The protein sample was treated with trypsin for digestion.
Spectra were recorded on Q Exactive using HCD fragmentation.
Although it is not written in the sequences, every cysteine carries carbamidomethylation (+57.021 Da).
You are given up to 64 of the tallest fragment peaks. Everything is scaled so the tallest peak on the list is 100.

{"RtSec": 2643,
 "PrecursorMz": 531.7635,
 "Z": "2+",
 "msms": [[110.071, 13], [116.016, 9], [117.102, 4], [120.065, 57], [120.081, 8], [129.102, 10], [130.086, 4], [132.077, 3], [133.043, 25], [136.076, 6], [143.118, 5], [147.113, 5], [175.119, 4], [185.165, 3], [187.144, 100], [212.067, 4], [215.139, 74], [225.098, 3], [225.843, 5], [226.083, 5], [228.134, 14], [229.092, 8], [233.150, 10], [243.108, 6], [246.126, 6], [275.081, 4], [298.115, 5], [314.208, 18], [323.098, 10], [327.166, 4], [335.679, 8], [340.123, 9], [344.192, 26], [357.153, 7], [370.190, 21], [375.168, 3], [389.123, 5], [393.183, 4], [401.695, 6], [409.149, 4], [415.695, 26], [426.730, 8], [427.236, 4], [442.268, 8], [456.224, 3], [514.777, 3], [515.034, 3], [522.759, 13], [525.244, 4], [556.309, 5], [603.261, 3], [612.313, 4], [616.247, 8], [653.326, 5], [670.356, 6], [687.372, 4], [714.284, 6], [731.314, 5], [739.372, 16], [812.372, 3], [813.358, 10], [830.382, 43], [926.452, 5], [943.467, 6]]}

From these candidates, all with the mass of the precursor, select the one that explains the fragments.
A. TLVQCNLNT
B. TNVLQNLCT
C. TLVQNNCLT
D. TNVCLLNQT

Candidate C, TLVQNNCLT.

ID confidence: 99%
Interpreted peaks:
120.065 → y1
133.043 → imm. C(cam)
187.144 → a2
215.139 → b2
228.134 → internal-VQ
229.092 → internal-NN
233.150 → y2
243.108 → internal-QN
275.081 → internal-NC
314.208 → b3
357.153 → internal-QNN
375.168 → y3-H2O
389.123 → internal-NNC
393.183 → y3
442.268 → b4
456.224 → internal-VQNN
522.759 → prec-H2O(2+)
556.309 → b5
603.261 → y5-H2O
653.326 → b6-NH3
670.356 → b6
731.314 → y6-H2O
812.372 → b7-H2O
813.358 → b7-NH3
830.382 → b7
926.452 → b8-NH3
943.467 → b8